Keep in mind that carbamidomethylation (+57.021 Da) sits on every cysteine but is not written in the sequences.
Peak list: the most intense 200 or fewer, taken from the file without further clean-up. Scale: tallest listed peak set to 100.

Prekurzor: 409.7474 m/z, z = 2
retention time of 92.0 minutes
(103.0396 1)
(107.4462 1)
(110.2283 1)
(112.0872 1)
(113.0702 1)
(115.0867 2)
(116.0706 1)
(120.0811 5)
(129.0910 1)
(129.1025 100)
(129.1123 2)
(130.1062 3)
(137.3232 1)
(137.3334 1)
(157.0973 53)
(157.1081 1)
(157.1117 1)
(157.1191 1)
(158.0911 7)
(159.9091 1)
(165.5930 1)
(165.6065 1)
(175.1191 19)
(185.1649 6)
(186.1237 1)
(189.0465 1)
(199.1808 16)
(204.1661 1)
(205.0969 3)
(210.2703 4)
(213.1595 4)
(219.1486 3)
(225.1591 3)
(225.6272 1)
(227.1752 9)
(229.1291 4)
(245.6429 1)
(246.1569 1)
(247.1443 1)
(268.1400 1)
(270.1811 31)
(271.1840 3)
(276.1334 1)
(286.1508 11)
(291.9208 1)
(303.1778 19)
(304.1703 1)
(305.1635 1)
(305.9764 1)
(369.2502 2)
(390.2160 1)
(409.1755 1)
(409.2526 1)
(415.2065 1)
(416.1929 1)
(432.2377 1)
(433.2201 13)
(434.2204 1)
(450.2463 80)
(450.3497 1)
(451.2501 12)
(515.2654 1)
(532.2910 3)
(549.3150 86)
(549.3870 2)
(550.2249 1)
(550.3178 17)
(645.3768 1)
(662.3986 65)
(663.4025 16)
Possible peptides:
1. (+43.01)-ILVFGAR - 90%
Mods: carbamylation on the N-terminus
Molecular formula: C38H63N11O9
Calculated monoisotopic mass: 817.4810 Da
Bonds covered: 6 of 6
Measured neutral mass: 817.480 Da
Ion assignments:
175.12,y1
246.16,y2
303.18,y3
450.25,y4
225.63,y4²⁺
549.32,y5
662.40,y6
157.10,b1
270.18,b2
369.25,b3
157.11,y1-H2O
158.09,y1-NH3
229.13,y2-NH3
286.15,y3-NH3
432.24,y4-H2O
433.22,y4-NH3
532.29,y5-NH3
645.38,y6-NH3
129.10,a1
185.16,int. LV-CO
205.10,int. FG
213.16,int. LV
219.15,int. VF-CO
247.14,int. VF
276.13,int. FGA
112.09,immonium R-NH3
120.08,immonium F
129.11,immonium R
130.11,a1+i
271.18,b2+i
434.22,y4-NH3+i
451.25,y4+i
550.32,y5+i
663.40,y6+i

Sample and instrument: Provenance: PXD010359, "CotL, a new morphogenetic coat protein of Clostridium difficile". The material is from Clostridioides difficile 630. The study characterises CotL, a spore coat protein of Clostridioides difficile needed for assembly of the spore coat and exosporium. Shotgun proteomics of purified spores was used to identify spore proteins. Only one run, from strain 630 spores, is deposited here. Recorded for this sample: strain: 630; material: spores; extract: total spore proteins, urea 8 M. For digestion, trypsin was used. The spectra come from Q Exactive HF, and fragmentation was by HCD.